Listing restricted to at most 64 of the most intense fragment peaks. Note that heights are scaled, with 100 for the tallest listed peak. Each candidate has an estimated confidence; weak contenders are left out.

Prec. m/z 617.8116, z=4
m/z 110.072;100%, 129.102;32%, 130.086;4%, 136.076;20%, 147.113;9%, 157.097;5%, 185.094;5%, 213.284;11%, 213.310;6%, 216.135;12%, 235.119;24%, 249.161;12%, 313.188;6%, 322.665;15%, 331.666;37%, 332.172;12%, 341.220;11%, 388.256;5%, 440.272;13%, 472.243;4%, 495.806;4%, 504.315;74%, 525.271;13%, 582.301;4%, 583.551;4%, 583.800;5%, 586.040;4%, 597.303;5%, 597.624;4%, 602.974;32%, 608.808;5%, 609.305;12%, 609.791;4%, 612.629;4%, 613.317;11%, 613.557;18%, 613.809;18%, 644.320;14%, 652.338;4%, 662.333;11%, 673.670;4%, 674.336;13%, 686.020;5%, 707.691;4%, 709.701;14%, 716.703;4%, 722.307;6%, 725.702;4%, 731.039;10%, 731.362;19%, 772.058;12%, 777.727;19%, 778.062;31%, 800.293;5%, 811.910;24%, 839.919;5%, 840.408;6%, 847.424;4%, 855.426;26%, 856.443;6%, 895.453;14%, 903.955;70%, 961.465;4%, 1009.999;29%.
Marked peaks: y1 +K = 147.113; y8(2+) = 504.315; y14(2+) = 811.910; y15(2+) +S = 855.426; y16(2+) +P = 903.955; y16(3+) = 602.974; y17(2+) +D = 961.465; y18(2+) +P = 1009.999; y18(3+) = 673.670; y21(3+) +PSK = 777.727; b2 +HP = 235.119; b6 = 662.333; b6(2+) = 331.666; y1-H2O = 129.102; y1-NH3 = 130.086; y8-NH3(2+) = 495.806; y16-NH3(2+) = 895.453; b6-H2O = 644.320; b6-H2O(2+) = 322.665; b14-H2O(2+) = 722.307; precursor-H2O(4+) = 613.317; precursor-NH3(4+) = 613.557; internal-PS-CO = 157.097; internal-PS = 185.094; internal-SK = 216.135; internal-PSK = 313.188; immonium H = 110.072; precursor-NH3(4+)+i = 613.809; y21(3+)+i = 778.062
Likeliest peptide: HPSKPDPSGECNPDLRLRGHQK, probability 90%
Modifications: none
Theoretical neutral mass: 2467.2139 Da
Backbone bonds with an ion: 9 of 21
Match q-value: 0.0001
Source protein: Histone-binding protein RBBP4 (Rbbp4, Q60972)
Residues: 157-178
Organism: Mus musculus
Order not shown by the fragments: S3-K4, G9-D14, L15-Q21

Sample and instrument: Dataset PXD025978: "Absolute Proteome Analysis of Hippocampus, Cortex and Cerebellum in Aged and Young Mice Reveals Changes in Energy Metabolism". Sample organism: Mus musculus. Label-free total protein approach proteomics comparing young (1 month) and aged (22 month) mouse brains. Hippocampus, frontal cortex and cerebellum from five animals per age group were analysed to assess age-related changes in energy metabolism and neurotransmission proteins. The sample: strain: C57BL/10J; extract: SDS lysate, MED FASP LysC and trypsin digest. Enzyme: trypsin. Mass spectrometer: Q Exactive HF. Fragmentation method: HCD.